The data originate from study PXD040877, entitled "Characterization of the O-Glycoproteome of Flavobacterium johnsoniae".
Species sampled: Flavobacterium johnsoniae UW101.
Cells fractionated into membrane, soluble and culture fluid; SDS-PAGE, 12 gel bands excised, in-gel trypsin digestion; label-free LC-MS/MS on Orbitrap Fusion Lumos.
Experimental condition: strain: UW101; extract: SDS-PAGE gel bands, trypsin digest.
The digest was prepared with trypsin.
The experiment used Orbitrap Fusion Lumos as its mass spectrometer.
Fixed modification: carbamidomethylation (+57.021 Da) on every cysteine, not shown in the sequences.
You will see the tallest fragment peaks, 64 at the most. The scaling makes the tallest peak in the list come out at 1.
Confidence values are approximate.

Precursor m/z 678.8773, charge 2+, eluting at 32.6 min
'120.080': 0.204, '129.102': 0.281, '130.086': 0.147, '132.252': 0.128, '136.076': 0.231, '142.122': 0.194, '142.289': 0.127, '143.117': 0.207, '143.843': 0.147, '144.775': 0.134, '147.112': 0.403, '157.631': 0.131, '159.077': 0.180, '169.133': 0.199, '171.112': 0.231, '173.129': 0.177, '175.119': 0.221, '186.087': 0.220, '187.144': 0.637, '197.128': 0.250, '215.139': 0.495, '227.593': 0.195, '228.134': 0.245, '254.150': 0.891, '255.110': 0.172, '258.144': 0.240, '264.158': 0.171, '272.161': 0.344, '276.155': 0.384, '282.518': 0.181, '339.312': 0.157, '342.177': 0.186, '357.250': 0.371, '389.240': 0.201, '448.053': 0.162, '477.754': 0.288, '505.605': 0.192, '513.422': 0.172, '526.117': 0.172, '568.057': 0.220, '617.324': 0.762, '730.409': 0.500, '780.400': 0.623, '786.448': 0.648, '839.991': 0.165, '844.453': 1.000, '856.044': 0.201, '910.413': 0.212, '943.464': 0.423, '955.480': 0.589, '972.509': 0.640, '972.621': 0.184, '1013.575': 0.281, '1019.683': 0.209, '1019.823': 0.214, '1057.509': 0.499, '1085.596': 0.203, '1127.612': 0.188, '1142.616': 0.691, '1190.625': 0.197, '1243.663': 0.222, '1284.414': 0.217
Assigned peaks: 147.112: y1 +K, 276.155: y2 +E, 389.240: y3 +L, 617.324: y5 +NN, 730.409: y6 +L, 844.453: y7 +N, 972.509: y8 +Q, 1085.596: y9 +L, 1142.616: y10 +G, 1243.663: y11 +T, 215.139: b2 +LT, 272.161: b3 +G, 129.102: y1-H2O, 130.086: y1-NH3, 258.144: y2-H2O, 955.480: y8-NH3, 477.754: y8-H2O 2+, 197.128: b2-H2O, 254.150: b3-H2O, 187.144: a2, 143.117: GL-CO internal, 159.077: TG internal, 171.112: GL internal, 228.134: NL internal, 342.177: NLN internal
Putative peptide: LTGLQNLNNLEK (prob. 99%)
Mods: none | Precursor mass error: -0.6 ppm | Share of listed intensity explained: 54% | Backbone bonds with an ion: 10 of 11 | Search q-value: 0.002 | Source protein: PKD domain containing protein (Fjoh_0604, A5FMD4) | Residues: 195-206 | Taxon: Flavobacterium johnsoniae | Neutral mass: 1355.740 Da | Order not shown by the fragments: none